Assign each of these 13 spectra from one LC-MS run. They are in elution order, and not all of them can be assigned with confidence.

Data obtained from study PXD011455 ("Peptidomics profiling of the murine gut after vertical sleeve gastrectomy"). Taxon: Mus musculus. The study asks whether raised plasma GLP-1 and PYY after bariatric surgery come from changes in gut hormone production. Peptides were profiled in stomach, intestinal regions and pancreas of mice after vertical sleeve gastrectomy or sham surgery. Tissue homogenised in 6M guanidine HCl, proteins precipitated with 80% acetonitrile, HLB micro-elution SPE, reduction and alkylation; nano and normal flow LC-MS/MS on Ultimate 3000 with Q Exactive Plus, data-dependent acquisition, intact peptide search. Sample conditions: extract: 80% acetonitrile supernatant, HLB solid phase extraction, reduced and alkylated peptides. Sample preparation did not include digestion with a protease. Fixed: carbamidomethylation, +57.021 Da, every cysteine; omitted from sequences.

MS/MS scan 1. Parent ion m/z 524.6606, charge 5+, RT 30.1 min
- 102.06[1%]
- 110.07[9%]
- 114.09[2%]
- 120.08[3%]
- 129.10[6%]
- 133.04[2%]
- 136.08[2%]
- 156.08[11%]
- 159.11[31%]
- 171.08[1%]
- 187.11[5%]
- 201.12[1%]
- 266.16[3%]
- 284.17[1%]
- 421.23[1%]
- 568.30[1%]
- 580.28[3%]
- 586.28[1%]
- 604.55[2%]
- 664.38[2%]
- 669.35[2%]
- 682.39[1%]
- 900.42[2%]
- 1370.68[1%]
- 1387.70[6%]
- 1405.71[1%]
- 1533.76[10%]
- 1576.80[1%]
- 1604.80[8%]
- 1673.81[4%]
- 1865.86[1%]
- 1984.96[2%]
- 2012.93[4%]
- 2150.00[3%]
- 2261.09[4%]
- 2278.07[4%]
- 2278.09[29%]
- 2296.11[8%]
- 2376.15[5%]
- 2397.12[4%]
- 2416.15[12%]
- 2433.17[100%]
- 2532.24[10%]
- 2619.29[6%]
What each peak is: y1 = 156.08 | y2 = 284.17 | y3 = 421.23 | y4 = 568.30 | y5 = 669.35 | y7 = 900.42 | y19 = 2376.15 | y20 = 2433.17 | y21 = 2532.24 | b2 = 187.11 | y2-18 = 266.16 | y20-17 = 2416.15 | a2 = 159.11 | imm(E) = 102.06 | imm(H) = 110.07 | imm(F) = 120.08 | imm(C(cam)) = 133.04
Ranked matches: {"SVGNMRKCSTSRLLEACTFHKH": "90%"}
Source protein: Serotransferrin (Tf, Q921I1)

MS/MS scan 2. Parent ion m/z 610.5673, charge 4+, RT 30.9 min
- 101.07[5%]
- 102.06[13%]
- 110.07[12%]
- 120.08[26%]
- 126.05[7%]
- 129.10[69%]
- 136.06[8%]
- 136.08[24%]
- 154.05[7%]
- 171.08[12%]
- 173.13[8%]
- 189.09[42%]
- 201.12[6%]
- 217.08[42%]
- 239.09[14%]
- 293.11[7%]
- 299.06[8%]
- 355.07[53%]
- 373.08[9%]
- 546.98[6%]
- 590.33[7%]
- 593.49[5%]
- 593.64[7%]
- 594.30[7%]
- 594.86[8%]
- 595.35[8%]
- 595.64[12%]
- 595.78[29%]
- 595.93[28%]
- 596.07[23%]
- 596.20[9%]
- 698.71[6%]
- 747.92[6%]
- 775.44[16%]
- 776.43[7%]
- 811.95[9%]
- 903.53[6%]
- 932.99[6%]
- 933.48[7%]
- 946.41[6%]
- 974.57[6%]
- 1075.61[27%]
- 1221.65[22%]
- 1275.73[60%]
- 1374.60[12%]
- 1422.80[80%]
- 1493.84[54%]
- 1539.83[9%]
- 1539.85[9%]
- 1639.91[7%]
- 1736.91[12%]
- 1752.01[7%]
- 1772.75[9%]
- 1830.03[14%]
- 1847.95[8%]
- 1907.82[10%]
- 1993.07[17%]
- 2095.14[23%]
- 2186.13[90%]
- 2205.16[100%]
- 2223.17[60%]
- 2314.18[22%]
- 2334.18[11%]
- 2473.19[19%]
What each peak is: y6 = 590.33 | y8 = 775.44 | y9 = 903.53 | y10 = 974.57 | y11 = 1075.61 | y12(2+) = 594.86 | y13 = 1275.73 | y14 = 1422.80 | y15 = 1493.84 | y16(2+) = 811.95 | y17 = 1736.91 | y18(2+) = 932.99 | y19 = 1993.07 | y20(3+) = 698.71 | y21 = 2223.17 | b2 = 217.08 | b8 = 946.41 | b22 = 2334.18 | y2-18 = 201.12 | y18-17 = 1847.95 | y21-18 = 2205.16 | a2 = 189.09 | imm(Q) = 101.07 | imm(E) = 102.06 | imm(F) = 120.08
Ranked matches: {"SEETKQNEAFSLTAKGKGRGTLS": "99%"}
Source protein: Complement C3 (C3, P01027)

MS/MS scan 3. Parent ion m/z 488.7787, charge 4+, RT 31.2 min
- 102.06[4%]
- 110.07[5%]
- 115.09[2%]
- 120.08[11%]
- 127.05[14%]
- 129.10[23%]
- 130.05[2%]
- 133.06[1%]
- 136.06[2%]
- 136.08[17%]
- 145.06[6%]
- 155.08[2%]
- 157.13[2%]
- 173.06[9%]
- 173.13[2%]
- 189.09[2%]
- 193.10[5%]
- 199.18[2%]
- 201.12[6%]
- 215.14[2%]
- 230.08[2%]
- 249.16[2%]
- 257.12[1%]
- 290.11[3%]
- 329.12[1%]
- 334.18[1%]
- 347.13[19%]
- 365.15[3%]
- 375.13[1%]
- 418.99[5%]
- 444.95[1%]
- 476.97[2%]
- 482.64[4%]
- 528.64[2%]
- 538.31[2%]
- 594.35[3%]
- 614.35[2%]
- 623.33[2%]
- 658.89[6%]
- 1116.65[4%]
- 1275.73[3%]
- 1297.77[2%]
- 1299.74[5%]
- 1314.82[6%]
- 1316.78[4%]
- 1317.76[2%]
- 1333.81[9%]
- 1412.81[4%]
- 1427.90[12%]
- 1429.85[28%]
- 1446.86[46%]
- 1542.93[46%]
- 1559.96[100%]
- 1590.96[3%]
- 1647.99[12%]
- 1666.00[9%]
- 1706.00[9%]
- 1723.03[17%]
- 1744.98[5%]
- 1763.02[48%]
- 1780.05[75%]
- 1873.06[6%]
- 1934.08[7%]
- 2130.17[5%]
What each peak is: y1 = 133.06 | y11 = 1333.81 | y12 = 1446.86 | y13 = 1559.96 | y14 = 1723.03 | y15 = 1780.05 | b2 = 173.06 | b3 = 230.08 | y9-17 = 1116.65 | y11-17 = 1316.78 | y11-17(2+) = 658.89 | y12-17 = 1429.85 | y13-17 = 1542.93 | y14-17 = 1706.00 | y15-17 = 1763.02 | b4-18 = 375.13 | a2 = 145.06 | int. LS-28 = 173.13 | int. LS = 201.12 | int. GYI = 334.18 | imm(H) = 110.07 | imm(Y) = 136.08
Ranked matches: {"GDGYILSIHRIPRGRKN": "90%"}
Source protein: Lysosomal acid lipase/cholesteryl ester hydrolase (Lipa, Q9Z0M5)

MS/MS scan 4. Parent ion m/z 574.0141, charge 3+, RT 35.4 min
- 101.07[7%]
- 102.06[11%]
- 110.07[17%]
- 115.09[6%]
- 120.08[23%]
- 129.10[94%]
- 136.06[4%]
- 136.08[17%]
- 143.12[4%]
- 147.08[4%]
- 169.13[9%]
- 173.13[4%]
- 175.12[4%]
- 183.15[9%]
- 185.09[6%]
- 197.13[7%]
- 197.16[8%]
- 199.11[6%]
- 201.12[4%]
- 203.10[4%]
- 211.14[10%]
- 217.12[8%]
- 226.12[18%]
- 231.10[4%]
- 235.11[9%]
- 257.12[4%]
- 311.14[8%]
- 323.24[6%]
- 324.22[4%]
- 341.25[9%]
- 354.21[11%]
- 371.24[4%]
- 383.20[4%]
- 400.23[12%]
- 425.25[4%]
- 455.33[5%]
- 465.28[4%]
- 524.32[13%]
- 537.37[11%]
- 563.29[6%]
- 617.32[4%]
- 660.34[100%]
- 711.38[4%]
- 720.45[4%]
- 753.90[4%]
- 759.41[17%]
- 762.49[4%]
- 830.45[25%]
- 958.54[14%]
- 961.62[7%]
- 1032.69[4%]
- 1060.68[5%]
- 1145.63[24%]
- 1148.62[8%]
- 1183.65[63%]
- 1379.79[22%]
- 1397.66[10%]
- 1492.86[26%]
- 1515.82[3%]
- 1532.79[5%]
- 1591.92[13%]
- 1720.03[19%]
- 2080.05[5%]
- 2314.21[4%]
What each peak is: y1 = 175.12 | y3 = 400.23 | y4 = 563.29 | y5 = 660.34 | y6 = 759.41 | y7 = 830.45 | y8 = 958.54 | y10 = 1183.65 | y12 = 1379.79 | y13 = 1492.86 | y14 = 1591.92 | b3 = 341.25 | b5 = 537.37 | b7 = 762.49 | b9 = 961.62 | b10 = 1060.68 | y3-17 = 383.20 | b2-17 = 211.14 | b3-18 = 323.24 | b3-17 = 324.22 | a10 = 1032.69 | parent = 1720.03 | int. PV-28 = 169.13 | int. PV = 197.13 | int. PQ = 226.12 | int. PQK = 354.21 | int. PQKA = 425.25 | int. PQKAV = 524.32 | imm(Q) = 101.07 | imm(Y) = 136.08
Ranked matches: {"KVLPVPQKAVPYPQR": "99%"}
Source protein: Beta-casein (CSN2, P02666)

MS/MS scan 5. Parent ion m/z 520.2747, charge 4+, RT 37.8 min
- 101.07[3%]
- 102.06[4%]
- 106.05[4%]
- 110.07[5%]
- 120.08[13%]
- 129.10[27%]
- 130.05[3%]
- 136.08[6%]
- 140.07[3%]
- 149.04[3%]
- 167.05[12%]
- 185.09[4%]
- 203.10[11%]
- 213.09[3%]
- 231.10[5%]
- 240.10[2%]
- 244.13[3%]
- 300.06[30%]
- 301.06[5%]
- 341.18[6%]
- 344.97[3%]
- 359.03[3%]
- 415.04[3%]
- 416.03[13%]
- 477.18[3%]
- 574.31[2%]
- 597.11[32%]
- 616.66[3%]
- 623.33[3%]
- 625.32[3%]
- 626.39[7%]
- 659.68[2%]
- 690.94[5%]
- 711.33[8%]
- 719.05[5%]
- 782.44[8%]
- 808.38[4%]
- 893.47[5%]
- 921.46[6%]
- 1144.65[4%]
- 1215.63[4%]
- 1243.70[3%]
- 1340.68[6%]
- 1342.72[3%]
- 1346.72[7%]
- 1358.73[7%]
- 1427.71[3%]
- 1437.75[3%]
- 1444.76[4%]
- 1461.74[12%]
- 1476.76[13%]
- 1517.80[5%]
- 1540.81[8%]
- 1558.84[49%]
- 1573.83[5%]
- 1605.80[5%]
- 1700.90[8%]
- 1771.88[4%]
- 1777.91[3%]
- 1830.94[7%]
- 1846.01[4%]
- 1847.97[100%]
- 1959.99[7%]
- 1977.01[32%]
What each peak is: y1 = 106.05 | y19 = 1977.01 | b2 = 203.10 | b13 = 1444.76 | y16-17 = 1573.83 | y19-17 = 1959.99 | b2-18 = 185.09 | b18-18(2+) = 921.46 | imm(E) = 102.06 | imm(F) = 120.08
Ranked matches: {"TTREFNVVIVAVDSGSPSLS": "35%"}

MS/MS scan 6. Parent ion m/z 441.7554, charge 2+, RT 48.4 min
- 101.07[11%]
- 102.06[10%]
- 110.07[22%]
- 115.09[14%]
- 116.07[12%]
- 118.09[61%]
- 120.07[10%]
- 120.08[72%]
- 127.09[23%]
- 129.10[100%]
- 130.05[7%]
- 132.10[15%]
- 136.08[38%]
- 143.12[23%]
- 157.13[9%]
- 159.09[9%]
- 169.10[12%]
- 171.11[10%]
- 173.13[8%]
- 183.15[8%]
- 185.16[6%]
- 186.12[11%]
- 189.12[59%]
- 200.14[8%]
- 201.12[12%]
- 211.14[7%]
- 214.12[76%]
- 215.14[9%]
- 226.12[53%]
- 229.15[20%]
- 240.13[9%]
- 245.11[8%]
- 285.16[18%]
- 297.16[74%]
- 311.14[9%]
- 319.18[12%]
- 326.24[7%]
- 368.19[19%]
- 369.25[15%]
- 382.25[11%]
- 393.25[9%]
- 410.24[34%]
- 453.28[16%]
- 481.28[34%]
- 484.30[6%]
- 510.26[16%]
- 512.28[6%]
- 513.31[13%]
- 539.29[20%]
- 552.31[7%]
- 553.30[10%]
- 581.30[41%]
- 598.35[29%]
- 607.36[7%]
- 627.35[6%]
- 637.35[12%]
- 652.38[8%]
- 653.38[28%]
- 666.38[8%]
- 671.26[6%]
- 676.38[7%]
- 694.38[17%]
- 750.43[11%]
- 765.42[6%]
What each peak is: y1 = 118.09 | y2 = 189.12 | y6 = 598.35 | b3 = 214.12 | b4 = 285.16 | b6 = 510.26 | b7 = 581.30 | b8 = 694.38 | b9 = 765.42 | y2-18 = 171.11 | b8-18 = 676.38 | a3 = 186.12 | a7 = 553.30 | int. APQ = 297.16 | int. APQA = 368.19 | int. PQAL = 410.24 | int. PQALA = 481.28 | imm(Q) = 101.07
Ranked matches: {"GGVAPQALAV": "95%"}
Source protein: Pregnancy zone protein (Pzp, Q61838)

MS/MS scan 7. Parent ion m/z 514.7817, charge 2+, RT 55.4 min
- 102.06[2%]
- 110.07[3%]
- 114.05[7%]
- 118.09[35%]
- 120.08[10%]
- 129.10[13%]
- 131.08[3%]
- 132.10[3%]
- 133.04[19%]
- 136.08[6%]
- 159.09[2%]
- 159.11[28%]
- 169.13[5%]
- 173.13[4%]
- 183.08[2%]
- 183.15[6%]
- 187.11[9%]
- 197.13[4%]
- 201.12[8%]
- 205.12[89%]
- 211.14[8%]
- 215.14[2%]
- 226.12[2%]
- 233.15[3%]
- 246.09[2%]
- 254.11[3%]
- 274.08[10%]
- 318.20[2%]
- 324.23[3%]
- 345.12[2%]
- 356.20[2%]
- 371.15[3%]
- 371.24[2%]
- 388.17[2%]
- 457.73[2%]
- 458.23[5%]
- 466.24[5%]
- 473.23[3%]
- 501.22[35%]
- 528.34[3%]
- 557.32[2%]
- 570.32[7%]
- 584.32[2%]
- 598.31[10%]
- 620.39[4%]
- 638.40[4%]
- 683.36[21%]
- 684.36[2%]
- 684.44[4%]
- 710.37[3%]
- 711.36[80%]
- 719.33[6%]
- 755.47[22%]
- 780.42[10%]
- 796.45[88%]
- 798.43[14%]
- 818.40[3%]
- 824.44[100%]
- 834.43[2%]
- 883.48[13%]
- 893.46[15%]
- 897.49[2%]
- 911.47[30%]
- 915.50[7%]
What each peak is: y1 = 118.09 | y2 = 205.12 | y3 = 318.20 | y5 = 528.34 | y6 = 684.44 | y7 = 755.47 | y8 = 915.50 | b1 = 114.05 | b2 = 274.08 | b3 = 345.12 | b4 = 501.22 | b6 = 711.36 | b7 = 824.44 | b8 = 911.47 | y2-18 = 187.11 | y8-18 = 897.49 | b8-18 = 893.46 | a2 = 246.09 | a4 = 473.23 | a6 = 683.36 | a7 = 796.45 | a8 = 883.48 | int. IS-28 = 173.13 | int. PL-28 = 183.15 | int. IS = 201.12 | int. PL = 211.14 | int. PLI = 324.23 | int. CAR = 388.17 | imm(C(cam)) = 133.04
Ranked matches: {"[+42.0106]-ACARPLISV": "95%"}
Source protein: Large ribosomal subunit protein uL4 (Rpl4, Q9D8E6)

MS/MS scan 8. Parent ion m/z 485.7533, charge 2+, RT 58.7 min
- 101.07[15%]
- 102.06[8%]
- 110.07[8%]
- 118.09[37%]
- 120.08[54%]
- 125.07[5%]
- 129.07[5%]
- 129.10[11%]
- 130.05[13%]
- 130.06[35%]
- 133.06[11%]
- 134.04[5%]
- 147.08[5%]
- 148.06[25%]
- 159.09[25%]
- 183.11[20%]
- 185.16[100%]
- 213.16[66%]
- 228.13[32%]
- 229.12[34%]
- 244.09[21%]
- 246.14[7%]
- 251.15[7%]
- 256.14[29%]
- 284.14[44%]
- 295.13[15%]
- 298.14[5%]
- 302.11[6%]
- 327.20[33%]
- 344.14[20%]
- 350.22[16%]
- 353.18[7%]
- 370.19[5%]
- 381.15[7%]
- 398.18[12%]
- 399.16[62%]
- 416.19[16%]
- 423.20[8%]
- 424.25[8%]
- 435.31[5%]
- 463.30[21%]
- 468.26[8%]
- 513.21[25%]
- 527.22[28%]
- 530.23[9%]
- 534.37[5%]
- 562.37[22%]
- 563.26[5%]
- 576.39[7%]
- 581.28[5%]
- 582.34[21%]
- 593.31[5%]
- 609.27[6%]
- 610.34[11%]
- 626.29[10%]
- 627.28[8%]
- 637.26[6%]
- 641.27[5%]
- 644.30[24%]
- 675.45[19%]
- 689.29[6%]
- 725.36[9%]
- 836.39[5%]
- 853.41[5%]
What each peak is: y1 = 118.09 | y2 = 246.14 | y5 = 644.30 | b2 = 213.16 | b3 = 327.20 | b4 = 424.25 | b5 = 610.34 | b6 = 725.36 | b7 = 853.41 | y2-18 = 228.13 | y2-17 = 229.12 | y3-17 = 344.14 | y4-17 = 530.23 | y5-18 = 626.29 | y5-17 = 627.28 | b5-17 = 593.31 | b7-17 = 836.39 | a2 = 185.16 | a5 = 582.34 | int. NPW = 398.18 | int. PWD = 399.16 | int. NPWD = 513.21 | int. PWDQ = 527.22 | imm(Q) = 101.07 | imm(W) = 159.09
Ranked matches: {"VLNPWDQV": "90%"}
Source protein: Alpha-S2-casein (CSN1S2, P02663)

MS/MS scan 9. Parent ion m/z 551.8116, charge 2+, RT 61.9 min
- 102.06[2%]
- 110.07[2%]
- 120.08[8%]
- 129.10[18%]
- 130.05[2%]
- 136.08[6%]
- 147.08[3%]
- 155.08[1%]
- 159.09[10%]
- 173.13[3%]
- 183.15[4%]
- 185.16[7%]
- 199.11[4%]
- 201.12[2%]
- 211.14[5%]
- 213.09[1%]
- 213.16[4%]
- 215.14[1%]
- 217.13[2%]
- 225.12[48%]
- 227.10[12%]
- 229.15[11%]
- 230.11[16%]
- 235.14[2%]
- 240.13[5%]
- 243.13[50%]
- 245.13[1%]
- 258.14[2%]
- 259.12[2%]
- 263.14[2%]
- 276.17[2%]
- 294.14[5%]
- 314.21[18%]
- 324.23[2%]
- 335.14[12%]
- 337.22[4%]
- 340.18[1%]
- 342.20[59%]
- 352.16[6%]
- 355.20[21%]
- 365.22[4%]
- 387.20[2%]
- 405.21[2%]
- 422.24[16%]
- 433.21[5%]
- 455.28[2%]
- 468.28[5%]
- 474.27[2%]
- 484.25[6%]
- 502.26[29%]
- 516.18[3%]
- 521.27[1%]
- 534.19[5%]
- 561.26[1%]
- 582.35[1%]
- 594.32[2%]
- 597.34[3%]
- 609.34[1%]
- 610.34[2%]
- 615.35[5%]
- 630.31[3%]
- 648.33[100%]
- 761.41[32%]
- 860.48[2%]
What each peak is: y1 = 147.08 | y2 = 294.14 | y3 = 422.24 | y5 = 648.33 | y6 = 761.41 | y7 = 860.48 | b1 = 130.05 | b2 = 243.13 | b3 = 342.20 | b4 = 455.28 | y3-17 = 405.21 | b2-18 = 225.12 | a1 = 102.06 | a2 = 215.14 | a3 = 314.21 | int. IP-28 = 183.15 | int. LV-28 = 185.16 | int. PE-28 = 199.11 | int. IP = 211.14 | int. LV = 213.16 | int. PE = 227.10 | int. KF = 276.17 | int. IPE = 340.18 | int. PEK = 355.20 | int. IPEK = 468.28 | int. PEKF = 502.26 | imm(F) = 120.08
Ranked matches: {"[+42.0106]-SLVIPEKFQ": "95%"}

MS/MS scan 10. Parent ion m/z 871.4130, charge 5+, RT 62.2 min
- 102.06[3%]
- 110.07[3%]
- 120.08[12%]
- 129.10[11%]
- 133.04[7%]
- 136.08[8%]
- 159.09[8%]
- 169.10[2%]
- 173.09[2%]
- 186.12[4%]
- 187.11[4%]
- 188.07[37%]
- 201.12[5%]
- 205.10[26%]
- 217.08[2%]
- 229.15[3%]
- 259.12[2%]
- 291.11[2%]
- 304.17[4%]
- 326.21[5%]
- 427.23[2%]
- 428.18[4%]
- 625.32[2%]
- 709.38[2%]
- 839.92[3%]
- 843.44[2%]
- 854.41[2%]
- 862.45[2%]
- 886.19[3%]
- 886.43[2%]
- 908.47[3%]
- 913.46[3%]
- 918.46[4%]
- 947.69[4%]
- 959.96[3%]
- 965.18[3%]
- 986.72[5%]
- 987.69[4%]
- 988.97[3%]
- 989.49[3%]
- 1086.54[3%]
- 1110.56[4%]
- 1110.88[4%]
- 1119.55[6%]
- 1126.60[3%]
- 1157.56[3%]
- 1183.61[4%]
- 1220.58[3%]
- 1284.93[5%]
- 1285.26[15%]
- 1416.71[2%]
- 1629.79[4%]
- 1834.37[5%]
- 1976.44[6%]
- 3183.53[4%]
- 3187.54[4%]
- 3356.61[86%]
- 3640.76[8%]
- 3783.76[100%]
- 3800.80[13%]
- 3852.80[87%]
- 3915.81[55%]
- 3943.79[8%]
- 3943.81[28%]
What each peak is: -
Ranked matches: unidentified

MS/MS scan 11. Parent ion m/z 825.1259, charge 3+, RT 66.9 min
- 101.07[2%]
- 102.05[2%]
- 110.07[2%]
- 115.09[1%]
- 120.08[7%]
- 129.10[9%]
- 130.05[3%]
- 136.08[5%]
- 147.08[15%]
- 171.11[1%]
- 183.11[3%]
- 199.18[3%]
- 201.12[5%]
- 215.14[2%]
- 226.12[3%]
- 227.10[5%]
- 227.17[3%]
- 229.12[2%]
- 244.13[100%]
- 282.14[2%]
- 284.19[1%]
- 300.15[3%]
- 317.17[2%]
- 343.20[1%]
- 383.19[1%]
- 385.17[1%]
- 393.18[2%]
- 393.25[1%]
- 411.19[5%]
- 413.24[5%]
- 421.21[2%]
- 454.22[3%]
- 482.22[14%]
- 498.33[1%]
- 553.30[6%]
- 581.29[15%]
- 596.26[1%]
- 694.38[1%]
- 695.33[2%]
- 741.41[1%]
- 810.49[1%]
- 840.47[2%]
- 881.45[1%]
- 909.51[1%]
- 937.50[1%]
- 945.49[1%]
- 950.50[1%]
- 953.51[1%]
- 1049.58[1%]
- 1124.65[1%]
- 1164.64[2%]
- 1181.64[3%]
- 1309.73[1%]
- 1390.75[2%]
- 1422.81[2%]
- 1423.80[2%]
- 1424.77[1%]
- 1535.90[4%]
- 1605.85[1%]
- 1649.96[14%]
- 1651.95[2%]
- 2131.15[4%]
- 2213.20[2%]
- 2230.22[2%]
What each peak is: y1 = 147.08 | y2 = 244.13 | y3 = 343.20 | y11 = 1164.64 | b2 = 227.17 | b3 = 284.19 | b4 = 413.24 | b8 = 741.41 | b9 = 840.47 | b12 = 1181.64 | b13 = 1309.73 | b14 = 1422.81 | b15 = 1535.90 | b16 = 1649.96 | b21 = 2131.15 | b22 = 2230.22 | y1-17 = 130.05 | y2-18 = 226.12 | y2-17 = 227.10 | b10-17 = 937.50 | b22-17 = 2213.20 | a2 = 199.18 | int. LG = 171.11 | int. PPS = 282.14 | int. LGE = 300.15 | int. PSEA = 385.17 | int. PPSE = 411.19 | int. PPSEA = 482.22 | int. PPSEAV = 581.29 | imm(Q) = 101.07 | imm(E) = 102.05
Ranked matches: {"LLGELGSAVNNLKILNPPSEAVPQ": "99%"}
Source protein: BPI fold-containing family A member 2 (Bpifa2, P07743)

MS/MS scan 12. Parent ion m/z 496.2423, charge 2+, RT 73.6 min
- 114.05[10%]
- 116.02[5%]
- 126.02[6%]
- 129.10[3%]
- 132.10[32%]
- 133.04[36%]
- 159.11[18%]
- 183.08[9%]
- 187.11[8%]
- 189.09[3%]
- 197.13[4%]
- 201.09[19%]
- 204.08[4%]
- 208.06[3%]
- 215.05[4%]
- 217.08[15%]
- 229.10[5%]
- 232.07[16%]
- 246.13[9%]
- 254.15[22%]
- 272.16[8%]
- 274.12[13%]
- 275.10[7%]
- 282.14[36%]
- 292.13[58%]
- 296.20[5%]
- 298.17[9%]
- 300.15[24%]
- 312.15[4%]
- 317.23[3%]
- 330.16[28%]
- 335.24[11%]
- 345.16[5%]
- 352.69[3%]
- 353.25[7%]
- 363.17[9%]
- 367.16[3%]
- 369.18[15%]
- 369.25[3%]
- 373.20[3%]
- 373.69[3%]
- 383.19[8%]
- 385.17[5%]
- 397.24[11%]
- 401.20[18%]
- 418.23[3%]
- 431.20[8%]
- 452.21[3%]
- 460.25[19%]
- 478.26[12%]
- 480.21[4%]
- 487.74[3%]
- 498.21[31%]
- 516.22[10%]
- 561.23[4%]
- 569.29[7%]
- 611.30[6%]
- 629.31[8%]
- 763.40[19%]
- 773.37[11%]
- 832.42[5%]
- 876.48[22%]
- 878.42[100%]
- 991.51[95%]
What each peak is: y1 = 132.10 | y2 = 292.13 | y3 = 363.17 | y8 = 878.42 | b1 = 114.05 | b2 = 201.09 | b3 = 300.15 | b6 = 629.31 | y2-18 = 274.12 | y3-18 = 345.16 | b2-18 = 183.08 | b3-18 = 282.14 | b4-18 = 369.18 | b5-18 = 498.21 | b6-18 = 611.30 | a3 = 272.16 | int. SV-28 = 159.11 | int. SV = 187.11 | int. SE-28 = 189.09 | int. AC-28 = 204.08 | int. SE = 217.08 | int. AC = 232.07 | int. SEL-18 = 312.15 | int. SEL = 330.16 | int. SELA = 401.20 | imm(C(cam)) = 133.04
Ranked matches: {"[+42.0106]-ASVSELACI": "95%"}
Source protein: Large ribosomal subunit protein P1 (Rplp1, P47955)

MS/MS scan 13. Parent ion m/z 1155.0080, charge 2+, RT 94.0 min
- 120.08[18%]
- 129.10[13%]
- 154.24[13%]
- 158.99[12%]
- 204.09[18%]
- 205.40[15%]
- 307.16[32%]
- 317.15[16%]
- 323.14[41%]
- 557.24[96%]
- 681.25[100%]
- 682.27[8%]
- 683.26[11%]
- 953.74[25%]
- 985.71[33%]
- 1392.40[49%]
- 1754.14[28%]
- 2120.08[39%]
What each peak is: -
Ranked matches: no confident match